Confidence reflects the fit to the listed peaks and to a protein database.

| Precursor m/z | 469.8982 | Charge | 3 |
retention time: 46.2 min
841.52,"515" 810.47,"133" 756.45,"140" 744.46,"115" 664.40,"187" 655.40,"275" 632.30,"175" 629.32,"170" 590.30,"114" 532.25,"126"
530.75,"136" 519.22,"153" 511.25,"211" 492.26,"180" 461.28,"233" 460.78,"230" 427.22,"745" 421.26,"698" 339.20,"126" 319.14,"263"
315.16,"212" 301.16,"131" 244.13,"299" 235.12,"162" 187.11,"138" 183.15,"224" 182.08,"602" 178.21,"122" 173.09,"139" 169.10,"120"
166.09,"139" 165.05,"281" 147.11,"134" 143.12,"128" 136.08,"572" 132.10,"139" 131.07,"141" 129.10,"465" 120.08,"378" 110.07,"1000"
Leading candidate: HPISGHFIAEHY
Conf.: confident
Mods: none
Chemical formula: C66H90N18O17
Precursor mass error: -0.3 ppm
Share of listed intensity explained: 38%
Cleavages seen: 8 of 11
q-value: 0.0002
Protein: Sphingolipid delta(4)-desaturase DES1 (DEGS1, O15121)
Location: 223-234
Organism: Homo sapiens
Observed mass: 1406.673 Da
Order not shown by the fragments: H1-P2, S4-G5, A9-E10
Annotated peaks:
182.08	y1
319.14	y2
519.22	y4
632.30	y5
530.75	y9(2+)
235.12	b2
492.26	b5
629.32	b6
315.16	b6(2+)
110.07	immonium H
120.08	immonium F
136.08	immonium Y

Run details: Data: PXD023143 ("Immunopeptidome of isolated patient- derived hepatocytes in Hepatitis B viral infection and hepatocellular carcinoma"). The sample is from Homo sapiens. Sample conditions: extract: HLA-I bound peptides (immunoprecipitation). Protease treatment was omitted before the peptides were measured. MS2 spectra: HCD, acquired on Orbitrap Fusion Lumos.